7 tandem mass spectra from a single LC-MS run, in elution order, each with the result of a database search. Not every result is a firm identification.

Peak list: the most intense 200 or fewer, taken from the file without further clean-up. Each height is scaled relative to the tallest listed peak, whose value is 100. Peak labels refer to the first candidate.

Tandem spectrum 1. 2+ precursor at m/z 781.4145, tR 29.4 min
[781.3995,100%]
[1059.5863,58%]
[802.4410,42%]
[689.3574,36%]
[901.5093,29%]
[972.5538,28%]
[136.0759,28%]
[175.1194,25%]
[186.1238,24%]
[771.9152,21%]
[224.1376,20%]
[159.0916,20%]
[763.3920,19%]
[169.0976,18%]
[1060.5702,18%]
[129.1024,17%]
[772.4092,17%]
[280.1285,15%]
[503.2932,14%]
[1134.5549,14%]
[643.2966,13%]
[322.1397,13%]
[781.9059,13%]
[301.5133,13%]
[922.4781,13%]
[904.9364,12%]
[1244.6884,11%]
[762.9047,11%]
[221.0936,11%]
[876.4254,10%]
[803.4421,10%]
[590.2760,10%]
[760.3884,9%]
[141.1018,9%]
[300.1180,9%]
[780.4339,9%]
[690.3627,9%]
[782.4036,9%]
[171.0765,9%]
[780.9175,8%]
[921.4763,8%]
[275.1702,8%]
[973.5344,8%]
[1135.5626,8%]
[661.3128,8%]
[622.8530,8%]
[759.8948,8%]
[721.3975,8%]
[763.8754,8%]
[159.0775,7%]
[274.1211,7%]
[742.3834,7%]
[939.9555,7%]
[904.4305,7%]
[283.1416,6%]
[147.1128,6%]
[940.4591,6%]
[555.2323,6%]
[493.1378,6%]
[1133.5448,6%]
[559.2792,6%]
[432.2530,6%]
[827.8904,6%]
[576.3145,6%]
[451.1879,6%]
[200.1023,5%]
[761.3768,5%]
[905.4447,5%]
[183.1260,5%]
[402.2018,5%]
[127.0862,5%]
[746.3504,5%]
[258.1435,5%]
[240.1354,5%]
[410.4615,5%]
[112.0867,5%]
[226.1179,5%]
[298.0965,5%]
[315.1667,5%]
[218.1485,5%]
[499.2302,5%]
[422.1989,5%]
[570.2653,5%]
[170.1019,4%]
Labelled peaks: 175.1194 [y1], 432.2530 [y4], 503.2932 [y5], 689.3574 [y7], 802.4410 [y8], 901.5093 [y9], 972.5538 [y10], 1059.5863 [y11], 1244.6884 [y12], 622.8530 [y12^2], 590.2760 [b5], 661.3128 [b6], 760.3884 [b7], 171.0765 [b2-H2O], 300.1180 [b3-H2O], 643.2966 [b6-H2O], 742.3834 [b7-H2O], 240.1354 [internal SAV-H2O], 258.1435 [internal SAV], 112.0867 [imm R-NH3], 690.3627 [y7+i], 803.4421 [y8+i]
Call: STEK(+57.02)SAVIGEAGSLR
Reliability: moderate, 75%
Lower-ranked matches: something unlisted - very weak, 25%

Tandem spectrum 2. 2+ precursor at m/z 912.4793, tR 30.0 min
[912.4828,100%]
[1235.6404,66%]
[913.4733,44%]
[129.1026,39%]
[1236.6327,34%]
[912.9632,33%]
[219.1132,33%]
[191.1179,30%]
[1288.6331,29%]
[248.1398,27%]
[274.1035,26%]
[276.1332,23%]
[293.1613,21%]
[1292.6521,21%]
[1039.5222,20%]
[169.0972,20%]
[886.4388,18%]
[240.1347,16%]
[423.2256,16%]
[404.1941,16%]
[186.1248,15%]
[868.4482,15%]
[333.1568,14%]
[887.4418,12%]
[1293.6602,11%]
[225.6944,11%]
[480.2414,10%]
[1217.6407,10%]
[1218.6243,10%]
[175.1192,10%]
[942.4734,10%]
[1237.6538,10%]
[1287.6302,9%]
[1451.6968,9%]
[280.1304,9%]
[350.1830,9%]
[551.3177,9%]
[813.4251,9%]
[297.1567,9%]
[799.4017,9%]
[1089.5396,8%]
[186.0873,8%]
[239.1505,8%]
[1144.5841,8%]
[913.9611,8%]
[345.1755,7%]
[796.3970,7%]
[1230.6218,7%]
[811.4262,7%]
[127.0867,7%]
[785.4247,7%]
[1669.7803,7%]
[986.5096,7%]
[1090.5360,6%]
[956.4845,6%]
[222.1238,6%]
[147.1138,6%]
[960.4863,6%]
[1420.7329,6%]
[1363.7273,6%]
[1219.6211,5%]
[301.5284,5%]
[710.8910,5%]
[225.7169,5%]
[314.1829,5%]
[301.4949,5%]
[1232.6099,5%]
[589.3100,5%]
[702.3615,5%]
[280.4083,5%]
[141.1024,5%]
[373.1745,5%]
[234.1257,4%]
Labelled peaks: 147.1138 [y1], 423.2256 [y3], 551.3177 [y4], 811.4262 [y6], 868.4482 [y7], 1039.5222 [y9], 1235.6404 [y11], 1420.7329 [y12], 710.8910 [y12^2], 219.1132 [b2], 276.1332 [b3], 404.1941 [b4], 589.3100 [b5], 785.4247 [b7], 956.4845 [b9], 129.1026 [y1-H2O], 1217.6407 [y11-H2O], 1218.6243 [y11-NH3], 702.3615 [y12-NH3^2], 191.1179 [a2], 248.1398 [a3], 186.0873 [internal GQ], 314.1829 [internal QK(+57.02)], 333.1568 [internal FGQ], 1219.6211 [y11-NH3+i]
Call: AFGQK(+57.02)PVGNGPYKFEK
Reliability: moderate, 75%
Lower-ranked matches: something unlisted - very weak, 25%

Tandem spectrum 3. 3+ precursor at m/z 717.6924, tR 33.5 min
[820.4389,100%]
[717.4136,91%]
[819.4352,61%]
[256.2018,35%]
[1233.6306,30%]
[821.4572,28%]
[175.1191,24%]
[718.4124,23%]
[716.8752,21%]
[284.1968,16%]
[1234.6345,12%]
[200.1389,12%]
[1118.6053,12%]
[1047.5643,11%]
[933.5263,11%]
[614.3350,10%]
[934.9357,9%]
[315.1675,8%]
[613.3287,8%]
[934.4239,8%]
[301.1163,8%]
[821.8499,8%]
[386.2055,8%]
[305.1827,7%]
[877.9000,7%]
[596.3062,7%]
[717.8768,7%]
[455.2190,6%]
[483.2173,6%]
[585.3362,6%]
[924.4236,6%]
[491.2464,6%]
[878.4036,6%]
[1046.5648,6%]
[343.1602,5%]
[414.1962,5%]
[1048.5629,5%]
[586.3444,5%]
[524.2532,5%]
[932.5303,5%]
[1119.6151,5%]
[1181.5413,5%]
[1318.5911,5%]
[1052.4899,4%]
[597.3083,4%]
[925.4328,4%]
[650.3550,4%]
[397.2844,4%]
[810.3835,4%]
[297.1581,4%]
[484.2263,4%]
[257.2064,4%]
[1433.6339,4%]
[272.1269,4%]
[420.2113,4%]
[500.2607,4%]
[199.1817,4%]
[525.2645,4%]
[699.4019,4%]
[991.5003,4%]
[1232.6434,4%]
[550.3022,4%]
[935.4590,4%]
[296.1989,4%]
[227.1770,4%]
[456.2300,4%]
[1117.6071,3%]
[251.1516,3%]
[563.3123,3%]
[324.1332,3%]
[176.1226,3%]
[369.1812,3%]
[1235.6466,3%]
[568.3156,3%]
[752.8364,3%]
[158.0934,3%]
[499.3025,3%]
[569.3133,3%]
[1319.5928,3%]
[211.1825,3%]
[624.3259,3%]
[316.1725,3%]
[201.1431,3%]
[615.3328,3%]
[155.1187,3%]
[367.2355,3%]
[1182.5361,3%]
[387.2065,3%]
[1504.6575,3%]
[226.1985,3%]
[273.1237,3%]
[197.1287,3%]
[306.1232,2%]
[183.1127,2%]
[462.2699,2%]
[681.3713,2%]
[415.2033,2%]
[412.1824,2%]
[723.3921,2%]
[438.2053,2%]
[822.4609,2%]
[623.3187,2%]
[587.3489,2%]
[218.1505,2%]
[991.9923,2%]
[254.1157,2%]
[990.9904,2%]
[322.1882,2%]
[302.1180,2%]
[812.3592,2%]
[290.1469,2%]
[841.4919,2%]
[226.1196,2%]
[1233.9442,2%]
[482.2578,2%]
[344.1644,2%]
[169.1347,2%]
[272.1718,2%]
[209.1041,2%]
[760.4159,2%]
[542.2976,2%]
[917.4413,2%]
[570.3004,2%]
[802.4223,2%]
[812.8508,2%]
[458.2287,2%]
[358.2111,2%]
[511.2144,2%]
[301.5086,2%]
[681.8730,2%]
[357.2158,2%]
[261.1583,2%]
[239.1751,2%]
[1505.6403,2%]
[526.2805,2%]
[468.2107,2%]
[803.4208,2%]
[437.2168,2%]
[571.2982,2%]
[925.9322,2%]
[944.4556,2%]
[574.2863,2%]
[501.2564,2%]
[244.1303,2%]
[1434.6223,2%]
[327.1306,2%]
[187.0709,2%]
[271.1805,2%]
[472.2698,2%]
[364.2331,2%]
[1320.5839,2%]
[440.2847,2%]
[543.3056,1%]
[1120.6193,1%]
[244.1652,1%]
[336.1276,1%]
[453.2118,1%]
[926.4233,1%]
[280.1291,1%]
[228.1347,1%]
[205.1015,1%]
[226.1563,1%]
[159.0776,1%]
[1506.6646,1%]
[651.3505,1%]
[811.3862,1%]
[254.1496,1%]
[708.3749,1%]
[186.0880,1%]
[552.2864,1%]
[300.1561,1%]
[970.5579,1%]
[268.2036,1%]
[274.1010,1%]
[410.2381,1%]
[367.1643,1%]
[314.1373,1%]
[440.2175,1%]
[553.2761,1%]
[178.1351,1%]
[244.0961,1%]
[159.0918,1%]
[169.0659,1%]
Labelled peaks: 175.1191 [y1], 462.2699 [y4], 563.3123 [y5], 650.3550 [y6], 810.3835 [y7], 924.4236 [y8], 1052.4899 [y9], 1181.5413 [y10], 1318.5911 [y11], 1433.6339 [y12], 1504.6575 [y13], 752.8364 [y13^2], 877.9000 [y15^2], 934.4239 [y16^2], 990.9904 [y17^2], 284.1968 [b2], 397.2844 [b3], 970.5579 [b8], 550.3022 [b9^2], 614.3350 [b10^2], 158.0934 [y1-NH3], 358.2111 [y3-NH3], 812.3592 [y14-H2O^2], 812.8508 [y14-NH3^2], 256.2018 [a2], 322.1882 [internal LHA], 324.1332 [internal HAD], 437.2168 [internal LHAD], 176.1226 [y1+i], 257.2064 [a2+i], 811.3862 [y7+i], 878.4036 [y15^2+i], 925.4328 [y8+i], 991.5003 [y17^2+i], 1182.5361 [y10+i], 1319.5928 [y11+i]
Call: (+57.02)-LLILHADHEQNC(+57.02)STSTVR
Reliability: strong, 85%
Lower-ranked matches: something unlisted - very weak, 15%

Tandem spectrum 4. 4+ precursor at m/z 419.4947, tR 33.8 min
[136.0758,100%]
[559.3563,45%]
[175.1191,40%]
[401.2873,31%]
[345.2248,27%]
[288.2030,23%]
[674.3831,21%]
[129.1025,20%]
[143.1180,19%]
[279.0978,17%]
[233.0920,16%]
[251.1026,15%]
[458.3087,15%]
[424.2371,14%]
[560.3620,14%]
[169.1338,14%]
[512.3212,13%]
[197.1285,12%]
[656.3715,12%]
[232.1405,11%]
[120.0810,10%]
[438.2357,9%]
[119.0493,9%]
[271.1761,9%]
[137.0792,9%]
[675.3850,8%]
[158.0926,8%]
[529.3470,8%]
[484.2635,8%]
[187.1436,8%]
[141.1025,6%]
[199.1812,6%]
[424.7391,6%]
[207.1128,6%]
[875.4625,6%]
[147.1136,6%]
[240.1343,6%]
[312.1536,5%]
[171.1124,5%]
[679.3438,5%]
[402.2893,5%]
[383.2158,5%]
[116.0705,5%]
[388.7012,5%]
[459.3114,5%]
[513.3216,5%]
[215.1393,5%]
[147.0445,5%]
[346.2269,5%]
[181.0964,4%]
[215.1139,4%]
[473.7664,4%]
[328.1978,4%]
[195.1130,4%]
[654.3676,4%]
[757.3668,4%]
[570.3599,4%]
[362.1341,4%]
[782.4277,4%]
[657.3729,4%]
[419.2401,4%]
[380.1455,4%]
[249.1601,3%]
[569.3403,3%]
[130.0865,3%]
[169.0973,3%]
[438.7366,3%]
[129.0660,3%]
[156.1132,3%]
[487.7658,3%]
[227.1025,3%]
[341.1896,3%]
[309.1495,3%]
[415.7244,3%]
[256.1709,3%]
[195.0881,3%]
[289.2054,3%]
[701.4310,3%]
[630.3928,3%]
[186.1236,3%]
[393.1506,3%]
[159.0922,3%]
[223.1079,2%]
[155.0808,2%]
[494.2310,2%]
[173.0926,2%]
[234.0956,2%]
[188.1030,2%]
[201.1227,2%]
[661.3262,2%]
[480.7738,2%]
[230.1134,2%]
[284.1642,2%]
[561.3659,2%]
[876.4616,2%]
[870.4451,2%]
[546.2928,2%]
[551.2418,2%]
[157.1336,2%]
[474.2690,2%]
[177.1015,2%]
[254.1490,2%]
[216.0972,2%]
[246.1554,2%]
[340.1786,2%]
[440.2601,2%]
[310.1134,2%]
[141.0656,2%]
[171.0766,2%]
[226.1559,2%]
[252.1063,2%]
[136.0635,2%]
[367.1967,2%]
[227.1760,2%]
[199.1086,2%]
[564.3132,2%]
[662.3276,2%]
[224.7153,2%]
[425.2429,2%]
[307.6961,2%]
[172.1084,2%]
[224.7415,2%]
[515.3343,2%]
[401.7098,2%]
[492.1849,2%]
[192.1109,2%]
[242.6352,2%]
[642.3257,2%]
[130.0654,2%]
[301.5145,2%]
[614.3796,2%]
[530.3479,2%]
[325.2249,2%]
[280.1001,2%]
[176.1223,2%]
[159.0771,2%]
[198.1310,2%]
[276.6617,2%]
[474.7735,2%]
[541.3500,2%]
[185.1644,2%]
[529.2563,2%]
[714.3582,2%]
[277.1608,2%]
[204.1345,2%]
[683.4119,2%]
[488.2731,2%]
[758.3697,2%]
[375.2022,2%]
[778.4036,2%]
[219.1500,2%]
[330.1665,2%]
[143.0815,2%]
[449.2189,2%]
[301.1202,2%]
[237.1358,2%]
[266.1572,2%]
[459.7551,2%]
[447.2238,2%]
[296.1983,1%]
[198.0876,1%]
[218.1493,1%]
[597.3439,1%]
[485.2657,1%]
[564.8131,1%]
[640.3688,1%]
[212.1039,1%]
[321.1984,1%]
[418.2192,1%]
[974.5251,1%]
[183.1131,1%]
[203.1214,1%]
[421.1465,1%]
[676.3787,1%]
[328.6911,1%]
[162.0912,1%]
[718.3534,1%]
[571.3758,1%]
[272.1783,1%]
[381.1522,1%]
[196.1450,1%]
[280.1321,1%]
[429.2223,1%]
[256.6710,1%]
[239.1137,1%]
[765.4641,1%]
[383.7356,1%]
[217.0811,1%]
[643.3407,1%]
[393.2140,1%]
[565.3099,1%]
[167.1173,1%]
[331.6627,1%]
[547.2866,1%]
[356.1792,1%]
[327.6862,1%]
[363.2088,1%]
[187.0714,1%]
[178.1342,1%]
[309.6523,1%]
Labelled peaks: 175.1191 [y1], 288.2030 [y2], 401.2873 [y3], 529.3470 [y4], 630.3928 [y5], 701.4310 [y6], 564.3132 [b4], 679.3438 [b5], 340.1786 [b5^2], 388.7012 [b6^2], 875.4625 [b7], 438.2357 [b7^2], 974.5251 [b8], 487.7658 [b8^2], 158.0926 [y1-NH3], 271.1761 [y2-NH3], 512.3212 [y4-NH3], 640.3688 [y11-NH3^2], 199.1086 [b2-NH3], 181.0964 [b3-H2O^2], 547.2866 [b4-NH3], 661.3262 [b5-H2O], 331.6627 [b5-NH3^2], 296.1983 [internal PVV], 312.1536 [internal DPV], 136.0758 [imm Y], 137.0792 [imm Y+i], 176.1223 [y1+i], 272.1783 [y2-NH3+i], 289.2054 [y2+i], 402.2893 [y3+i], 438.7366 [b7^2+i], 513.3216 [y4-NH3+i], 530.3479 [y4+i], 662.3276 [b5-H2O+i], 876.4616 [b7+i]
Call: KSYK(+57.02)DPVVATQIIR
Reliability: very weak, 35%
Lower-ranked matches: (+57.02)-KSYKDPVVATQIIR - very weak, 30%; K(+57.02)SYKDPVVATQIIR - very weak, 10%; something unlisted - very weak, 25%

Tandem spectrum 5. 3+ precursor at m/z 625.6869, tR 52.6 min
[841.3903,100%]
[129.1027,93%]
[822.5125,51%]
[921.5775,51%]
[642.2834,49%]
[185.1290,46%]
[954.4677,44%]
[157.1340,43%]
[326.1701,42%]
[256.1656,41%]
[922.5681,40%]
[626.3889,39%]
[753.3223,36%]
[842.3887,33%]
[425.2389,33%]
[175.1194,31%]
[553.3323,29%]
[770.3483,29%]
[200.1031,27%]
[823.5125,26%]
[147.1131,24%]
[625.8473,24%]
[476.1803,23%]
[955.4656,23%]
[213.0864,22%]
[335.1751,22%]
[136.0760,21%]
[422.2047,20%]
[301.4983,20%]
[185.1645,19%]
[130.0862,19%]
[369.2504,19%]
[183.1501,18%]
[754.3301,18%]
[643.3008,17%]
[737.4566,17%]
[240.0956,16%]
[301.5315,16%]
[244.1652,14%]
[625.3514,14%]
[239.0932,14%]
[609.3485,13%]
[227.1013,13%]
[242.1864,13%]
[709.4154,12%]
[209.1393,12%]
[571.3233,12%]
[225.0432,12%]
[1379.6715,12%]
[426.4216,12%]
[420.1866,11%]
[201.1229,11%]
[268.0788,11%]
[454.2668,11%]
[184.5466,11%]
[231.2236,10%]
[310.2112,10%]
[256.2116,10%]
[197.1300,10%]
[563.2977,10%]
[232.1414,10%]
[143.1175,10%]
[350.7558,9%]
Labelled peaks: 147.1131 [y1], 335.1751 [y2], 642.2834 [y5], 770.3483 [y6], 841.3903 [y7], 954.4677 [y8], 185.1290 [b2], 256.1656 [b3], 369.2504 [b4], 709.4154 [b7], 822.5125 [b8], 921.5775 [b9], 129.1027 [y1-H2O], 130.0862 [y1-NH3], 753.3223 [y6-NH3], 157.1340 [a2], 200.1031 [internal AQ], 213.0864 [internal PD], 242.1864 [internal LK], 326.1701 [internal PDL], 425.2389 [internal PDLV], 454.2668 [internal LKPD], 136.0760 [imm Y], 754.3301 [y6-NH3+i], 823.5125 [b8+i], 842.3887 [y7+i], 955.4656 [y8+i]
Call: IAALKPDLVIAQYSGM(+57.02)K
Reliability: very weak, 25%
Lower-ranked matches: something unlisted - moderate, 75%

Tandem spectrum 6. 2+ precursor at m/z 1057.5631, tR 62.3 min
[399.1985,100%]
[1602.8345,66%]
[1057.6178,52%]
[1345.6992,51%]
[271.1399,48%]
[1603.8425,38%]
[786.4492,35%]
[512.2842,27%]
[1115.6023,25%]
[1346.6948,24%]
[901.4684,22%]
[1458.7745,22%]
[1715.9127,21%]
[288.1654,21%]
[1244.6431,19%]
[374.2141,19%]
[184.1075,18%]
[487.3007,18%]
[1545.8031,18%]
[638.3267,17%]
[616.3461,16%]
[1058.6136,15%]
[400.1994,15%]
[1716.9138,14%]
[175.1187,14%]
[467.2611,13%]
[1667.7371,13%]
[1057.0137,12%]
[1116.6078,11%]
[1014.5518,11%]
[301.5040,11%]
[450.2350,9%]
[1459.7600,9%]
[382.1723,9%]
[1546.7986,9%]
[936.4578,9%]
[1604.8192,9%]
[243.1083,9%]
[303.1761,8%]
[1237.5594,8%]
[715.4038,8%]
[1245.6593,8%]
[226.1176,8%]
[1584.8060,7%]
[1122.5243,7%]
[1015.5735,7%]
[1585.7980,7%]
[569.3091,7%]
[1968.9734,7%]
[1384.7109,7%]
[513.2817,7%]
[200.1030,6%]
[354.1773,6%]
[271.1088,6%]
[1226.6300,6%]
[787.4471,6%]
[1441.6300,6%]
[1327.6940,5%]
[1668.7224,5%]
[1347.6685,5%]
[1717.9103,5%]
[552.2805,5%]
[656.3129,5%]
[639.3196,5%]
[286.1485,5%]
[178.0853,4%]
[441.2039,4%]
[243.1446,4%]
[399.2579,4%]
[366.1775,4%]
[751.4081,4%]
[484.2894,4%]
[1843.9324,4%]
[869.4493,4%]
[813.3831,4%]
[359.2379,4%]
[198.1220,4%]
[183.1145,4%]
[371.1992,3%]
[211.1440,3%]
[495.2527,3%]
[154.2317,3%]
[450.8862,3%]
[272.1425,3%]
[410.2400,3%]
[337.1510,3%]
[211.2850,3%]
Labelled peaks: 175.1187 [y1], 303.1761 [y2], 374.2141 [y3], 487.3007 [y4], 616.3461 [y5], 715.4038 [y6], 786.4492 [y7], 901.4684 [y8], 1014.5518 [y9], 1115.6023 [y10], 1244.6431 [y11], 1345.6992 [y12], 1458.7745 [y13], 1545.8031 [y14], 1602.8345 [y15], 1715.9127 [y16], 271.1399 [b2], 399.1985 [b3], 512.2842 [b4], 569.3091 [b5], 286.1485 [y2-NH3], 1226.6300 [y11-H2O], 1327.6940 [y12-H2O], 1584.8060 [y15-H2O], 382.1723 [b3-NH3], 495.2527 [b4-NH3], 552.2805 [b5-NH3], 638.3267 [b6-H2O], 639.3196 [b6-NH3], 751.4081 [b7-H2O], 243.1446 [a2], 371.1992 [a3], 484.2894 [a4], 200.1030 [internal AQ], 243.1083 [internal NQ], 272.1425 [b2+i], 400.1994 [b3+i], 787.4471 [y7+i], 1116.6078 [y10+i], 1346.6948 [y12+i], 1546.7986 [y14+i], 1585.7980 [y15-H2O+i], 1603.8425 [y15+i], 1716.9138 [y16+i], 1717.9103 [y16+2i]
Call: (+57.02)-VNQIGSLTETLDAVELAQR
Reliability: weak, 60%
Lower-ranked matches: something unlisted - weak, 40%

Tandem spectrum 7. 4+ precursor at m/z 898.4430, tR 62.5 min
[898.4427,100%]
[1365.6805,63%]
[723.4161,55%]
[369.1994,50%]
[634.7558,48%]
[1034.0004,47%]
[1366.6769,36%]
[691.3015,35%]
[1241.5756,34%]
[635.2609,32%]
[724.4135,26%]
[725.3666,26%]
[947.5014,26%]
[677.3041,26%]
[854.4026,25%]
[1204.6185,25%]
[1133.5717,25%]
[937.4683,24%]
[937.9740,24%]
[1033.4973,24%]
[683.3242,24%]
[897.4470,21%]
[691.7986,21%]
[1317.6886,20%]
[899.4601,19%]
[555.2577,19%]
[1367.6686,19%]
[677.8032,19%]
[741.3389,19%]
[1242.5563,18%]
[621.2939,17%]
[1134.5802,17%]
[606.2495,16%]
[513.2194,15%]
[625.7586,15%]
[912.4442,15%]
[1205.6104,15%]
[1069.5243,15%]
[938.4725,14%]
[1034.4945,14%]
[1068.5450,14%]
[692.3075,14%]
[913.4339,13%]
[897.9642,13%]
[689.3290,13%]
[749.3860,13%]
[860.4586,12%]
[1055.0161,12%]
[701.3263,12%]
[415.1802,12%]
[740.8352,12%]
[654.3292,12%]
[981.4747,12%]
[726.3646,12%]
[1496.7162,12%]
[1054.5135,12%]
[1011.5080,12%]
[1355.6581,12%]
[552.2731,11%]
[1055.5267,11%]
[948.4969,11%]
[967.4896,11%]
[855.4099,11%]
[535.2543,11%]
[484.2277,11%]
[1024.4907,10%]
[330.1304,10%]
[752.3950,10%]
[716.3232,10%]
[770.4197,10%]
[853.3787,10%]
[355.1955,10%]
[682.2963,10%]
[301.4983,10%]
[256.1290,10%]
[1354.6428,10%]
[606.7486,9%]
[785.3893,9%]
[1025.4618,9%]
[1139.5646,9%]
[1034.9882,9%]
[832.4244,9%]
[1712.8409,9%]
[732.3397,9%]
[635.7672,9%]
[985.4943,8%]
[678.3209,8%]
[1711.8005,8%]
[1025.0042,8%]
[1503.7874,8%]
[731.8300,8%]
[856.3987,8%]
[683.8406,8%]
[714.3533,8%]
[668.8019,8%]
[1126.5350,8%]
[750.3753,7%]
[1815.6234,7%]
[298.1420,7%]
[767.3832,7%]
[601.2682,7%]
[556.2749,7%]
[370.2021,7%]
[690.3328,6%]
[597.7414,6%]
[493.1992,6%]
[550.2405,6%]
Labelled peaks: 369.1994 [y3], 484.2277 [y4], 555.2577 [y5], 654.3292 [y6], 725.3666 [y7], 854.4026 [y8], 967.4896 [y9], 1068.5450 [y10], 1139.5646 [y11], 1365.6805 [y13], 1496.7162 [y14], 1711.8005 [y16], 856.3987 [y16^2], 1033.4973 [y20^2], 689.3290 [y20^3], 985.4943 [y28^3], 750.3753 [b6], 913.4339 [b7], 1242.5563 [b10], 1355.6581 [b11], 678.3209 [b11^2], 1024.4907 [y20-H2O^2], 898.4427 [precursor^4], 256.1290 [internal PGT], 298.1420 [internal PEA], 330.1304 [internal VDD], 355.1955 [internal PGTV], 370.2021 [y3+i], 726.3646 [y7+i], 855.4099 [y8+i], 1034.0004 [y20^2+i], 1034.4945 [y20^2+2i], 1034.9882 [y20^2+3i], 1366.6769 [y13+i], 1367.6686 [y13+2i]
Call: AYK(+58.01)DTLYVDDLVAPGTVNTMPEATLEAVADHGR
Reliability: moderate, 65%
Lower-ranked matches: something unlisted - very weak, 35%

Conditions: Sample origin: Streptomyces peucetius subsp. caesius. The digesting enzyme was trypsin. MS instrument: Q Exactive HF | fragmentation: HCD.